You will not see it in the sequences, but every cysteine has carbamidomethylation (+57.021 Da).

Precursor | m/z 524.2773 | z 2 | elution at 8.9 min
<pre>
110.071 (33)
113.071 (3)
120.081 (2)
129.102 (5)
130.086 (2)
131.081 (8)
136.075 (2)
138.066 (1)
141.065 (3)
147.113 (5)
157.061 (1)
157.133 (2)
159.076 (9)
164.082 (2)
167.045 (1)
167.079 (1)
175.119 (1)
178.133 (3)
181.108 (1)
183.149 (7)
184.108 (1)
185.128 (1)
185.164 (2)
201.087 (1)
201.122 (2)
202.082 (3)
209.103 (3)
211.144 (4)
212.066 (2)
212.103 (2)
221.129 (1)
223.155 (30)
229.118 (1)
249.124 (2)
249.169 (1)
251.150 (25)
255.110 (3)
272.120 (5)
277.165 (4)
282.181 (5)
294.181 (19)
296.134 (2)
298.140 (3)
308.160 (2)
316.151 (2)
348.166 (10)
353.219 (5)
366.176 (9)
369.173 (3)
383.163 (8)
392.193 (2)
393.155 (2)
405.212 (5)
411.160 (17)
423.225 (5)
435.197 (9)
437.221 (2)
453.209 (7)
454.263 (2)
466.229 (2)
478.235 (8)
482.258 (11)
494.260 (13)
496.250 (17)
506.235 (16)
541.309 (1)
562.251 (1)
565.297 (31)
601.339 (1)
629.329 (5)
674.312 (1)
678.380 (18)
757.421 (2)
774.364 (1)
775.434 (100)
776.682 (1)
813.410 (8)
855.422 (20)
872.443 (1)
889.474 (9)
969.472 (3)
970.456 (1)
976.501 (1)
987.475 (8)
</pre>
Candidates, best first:
1. ASNPLAAEFK, 0.99
Mods: none | Molecular formula: C47H74N12O15 | Monoisotopic mass: 1046.5397 Da | Explained intensity: 50% | Bond coverage: 9 of 9
Annotation:
y1 147.113
y2 294.181
y3 423.225
y4 494.260
y5 565.297
y6 678.380
y7 775.434
y8 889.474
y9 976.501
b2 159.076
y1-H2O 129.102
y1-NH3 130.086
y3-H2O 405.212
y7-H2O 757.421
y8-NH3 872.443
b2-H2O 141.065
b3-H2O 255.110
b5-NH3 466.229
a2 131.081
internal LA-CO 157.133
internal PL-CO 183.149
internal NP-CO 184.108
internal LA 185.128
internal AE 201.087
internal SN 202.082
internal PL 211.144
internal NP 212.103
internal PLA 282.181
internal PLAA 353.219
internal PLAAE 482.258
internal PLAAEF 629.329
F immonium 120.081

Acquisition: Conditions of this sample: material: cells. Protein digestion was performed with trypsin. The instrument was Orbitrap Fusion Lumos.